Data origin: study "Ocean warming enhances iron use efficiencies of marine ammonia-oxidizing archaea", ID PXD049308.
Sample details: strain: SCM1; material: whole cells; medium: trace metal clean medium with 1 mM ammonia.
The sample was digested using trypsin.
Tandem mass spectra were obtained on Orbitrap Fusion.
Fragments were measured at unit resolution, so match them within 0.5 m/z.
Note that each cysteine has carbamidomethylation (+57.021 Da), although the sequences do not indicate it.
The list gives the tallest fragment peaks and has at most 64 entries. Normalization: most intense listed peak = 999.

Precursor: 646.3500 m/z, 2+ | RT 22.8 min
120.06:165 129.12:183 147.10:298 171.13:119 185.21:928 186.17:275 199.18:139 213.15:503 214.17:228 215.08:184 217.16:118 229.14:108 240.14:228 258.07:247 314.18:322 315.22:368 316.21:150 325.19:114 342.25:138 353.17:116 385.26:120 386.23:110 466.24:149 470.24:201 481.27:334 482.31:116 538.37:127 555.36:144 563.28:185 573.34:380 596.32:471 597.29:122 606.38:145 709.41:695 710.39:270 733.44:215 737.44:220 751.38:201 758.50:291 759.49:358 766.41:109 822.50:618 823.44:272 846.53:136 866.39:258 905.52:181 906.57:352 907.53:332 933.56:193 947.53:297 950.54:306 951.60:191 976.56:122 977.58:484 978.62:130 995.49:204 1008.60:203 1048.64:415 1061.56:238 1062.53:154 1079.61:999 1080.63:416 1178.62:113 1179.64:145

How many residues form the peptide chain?
Peptide length = 11 residues.

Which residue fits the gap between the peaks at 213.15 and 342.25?
Here the gap is 129.10, a match for glutamate (E) with its residue mass of 129.04.

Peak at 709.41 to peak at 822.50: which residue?
It works out to 113.09, which fits leucine or isoleucine (L/I) (residue mass 113.08).

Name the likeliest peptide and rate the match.
1. LVEQIIDNGYK [99%]

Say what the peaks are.
147.10 -> y1, 481.27 -> y4, 596.32 -> y5, 709.41 -> y6, 822.50 -> y7, 950.54 -> y8, 1079.61 -> y9, 1178.62 -> y10, 213.15 -> b2, 342.25 -> b3, 470.24 -> b4, 129.12 -> y1-H2O, 933.56 -> y8-NH3, 1061.56 -> y9-H2O, 185.21 -> a2, 314.18 -> a3, 555.36 -> a5, 482.31 -> y4 isotope, 597.29 -> y5 isotope, 710.39 -> y6 isotope, 823.44 -> y7 isotope, 951.60 -> y8 isotope, 1080.63 -> y9 isotope

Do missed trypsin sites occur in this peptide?
Count: 0.

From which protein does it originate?
Glutamyl-tRNA(Gln) amidotransferase subunit D (gatD, A9A139), residues 320 to 330.

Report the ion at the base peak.
mz=1079.61; ion=y9; description=the last 9 residues (EQIIDNGYK), charge 1+